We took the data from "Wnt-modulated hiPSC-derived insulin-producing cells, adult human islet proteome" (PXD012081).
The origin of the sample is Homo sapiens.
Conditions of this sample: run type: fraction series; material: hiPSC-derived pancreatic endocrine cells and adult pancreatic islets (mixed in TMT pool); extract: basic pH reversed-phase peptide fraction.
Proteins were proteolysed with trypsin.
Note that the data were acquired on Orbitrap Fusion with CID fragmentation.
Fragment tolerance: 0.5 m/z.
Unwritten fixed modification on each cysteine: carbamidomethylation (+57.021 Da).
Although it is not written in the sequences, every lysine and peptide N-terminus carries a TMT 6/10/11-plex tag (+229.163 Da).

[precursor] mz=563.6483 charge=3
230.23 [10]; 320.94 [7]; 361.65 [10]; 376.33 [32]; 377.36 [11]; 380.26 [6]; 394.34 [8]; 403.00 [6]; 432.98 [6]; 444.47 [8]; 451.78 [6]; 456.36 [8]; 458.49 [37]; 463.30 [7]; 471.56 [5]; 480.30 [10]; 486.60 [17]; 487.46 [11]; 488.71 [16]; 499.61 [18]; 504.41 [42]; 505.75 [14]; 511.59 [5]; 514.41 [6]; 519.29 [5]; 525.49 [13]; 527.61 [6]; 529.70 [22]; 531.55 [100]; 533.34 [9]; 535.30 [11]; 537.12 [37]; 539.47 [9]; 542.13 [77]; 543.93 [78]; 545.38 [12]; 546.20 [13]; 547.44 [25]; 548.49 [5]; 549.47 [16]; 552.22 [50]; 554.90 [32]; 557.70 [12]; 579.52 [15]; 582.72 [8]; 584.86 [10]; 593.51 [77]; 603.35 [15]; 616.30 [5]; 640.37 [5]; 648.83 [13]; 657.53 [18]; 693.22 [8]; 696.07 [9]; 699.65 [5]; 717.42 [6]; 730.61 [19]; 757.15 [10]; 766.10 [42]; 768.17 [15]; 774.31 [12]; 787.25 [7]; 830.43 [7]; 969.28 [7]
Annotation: 543.93 -> b(7)++, 593.51 -> b(8)++, 504.41 -> y(2), 458.49 -> b(5)++, 376.33 -> y(1), 657.53 -> b(9)++, 603.35 -> y(3), 525.49 -> y(7)++, 774.31 -> y(5), 557.70 -> p-H2O+++, 377.36 -> y(1) M+1, 480.30 -> b(2), 394.34 -> b(4)++, 320.94 -> b(3)++, 451.78 -> y(6)++, 717.42 -> y(4), 640.37 -> b(3)
Sequence: IHCFQGNVQK, probability 99%
Modifications: only the fixed ones
Theoretical neutral mass: 1687.9234 Da
Precursor mass error: -0.2 ppm
Share of listed intensity explained: 34%
Bond coverage: 8 of 9
From protein: Intraflagellar transport protein 140 homolog (IFT140, Q96RY7)
Protein's organism: Homo sapiens
Order taken from the database: I1-H2